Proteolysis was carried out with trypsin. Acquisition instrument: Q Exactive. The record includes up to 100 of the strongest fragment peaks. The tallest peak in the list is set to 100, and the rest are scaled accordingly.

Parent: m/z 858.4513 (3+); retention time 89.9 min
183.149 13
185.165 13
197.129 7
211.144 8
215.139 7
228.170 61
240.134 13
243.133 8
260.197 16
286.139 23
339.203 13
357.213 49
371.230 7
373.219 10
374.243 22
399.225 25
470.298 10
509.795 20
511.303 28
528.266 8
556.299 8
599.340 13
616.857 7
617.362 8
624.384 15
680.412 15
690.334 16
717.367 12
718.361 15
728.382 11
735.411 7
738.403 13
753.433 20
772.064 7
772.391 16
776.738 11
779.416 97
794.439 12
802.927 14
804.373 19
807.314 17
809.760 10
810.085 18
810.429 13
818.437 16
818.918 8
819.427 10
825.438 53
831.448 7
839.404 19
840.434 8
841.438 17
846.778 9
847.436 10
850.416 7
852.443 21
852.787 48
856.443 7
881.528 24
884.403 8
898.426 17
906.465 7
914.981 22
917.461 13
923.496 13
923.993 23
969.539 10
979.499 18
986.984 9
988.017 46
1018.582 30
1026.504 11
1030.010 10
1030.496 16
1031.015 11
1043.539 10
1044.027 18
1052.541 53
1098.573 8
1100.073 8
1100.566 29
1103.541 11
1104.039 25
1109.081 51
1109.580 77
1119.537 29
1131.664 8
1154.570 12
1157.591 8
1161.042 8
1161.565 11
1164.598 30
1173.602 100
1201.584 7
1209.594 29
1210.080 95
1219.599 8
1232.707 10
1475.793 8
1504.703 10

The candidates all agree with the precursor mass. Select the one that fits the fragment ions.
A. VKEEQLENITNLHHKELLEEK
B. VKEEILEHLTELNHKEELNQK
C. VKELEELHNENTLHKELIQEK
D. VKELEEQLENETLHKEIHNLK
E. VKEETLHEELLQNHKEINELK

Final answer: D, VKELEEQLENETLHKEIHNLK. The number of matched b and y ions is 6 for A, 6 for B, 10 for C, 28 for D and 8 for E.

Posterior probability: 90%
Ion assignments: 1173.602 [y19++], 1109.580 [y18++ isotope], 228.170 [b2], 825.438 [y20+++], 1052.541 [y17++], 1109.081 [y18++], 357.213 [b3], 852.787 [precursor-NH3+++], 988.017 [y16++], 1018.582 [y8], 1164.598 [y19-H2O++], 1100.566 [b18++], 511.303 [y4], 881.528 [y7], 923.993 [y15++ isotope], 914.981 [y15-NH3++], 374.243 [y3], 509.795 [y8++], 753.433 [y6], 1044.027 [y17-NH3++], 979.499 [y16-NH3++], 260.197 [y2], 624.384 [y5], 802.927 [y13++], 923.496 [y15++], 339.203 [b3-H2O], 599.340 [b5], 738.403 [y12++], 728.382 [b6], 470.298 [b4], 1043.539 [y17-H2O++], 1232.707 [y10], 1131.664 [y9], 1475.793 [y12], 1100.073 [y18-H2O++], 1098.573 [b9], 617.362 [y10++ isotope], 211.144 [b2-NH3], 1157.591 [b19++], 243.133 [internal-EL], 856.443 [b7], 371.230 [internal-KEL], 616.857 [y10++], 197.129 [internal-TL-H2O], 735.411 [y6-H2O], 215.139 [internal-TL]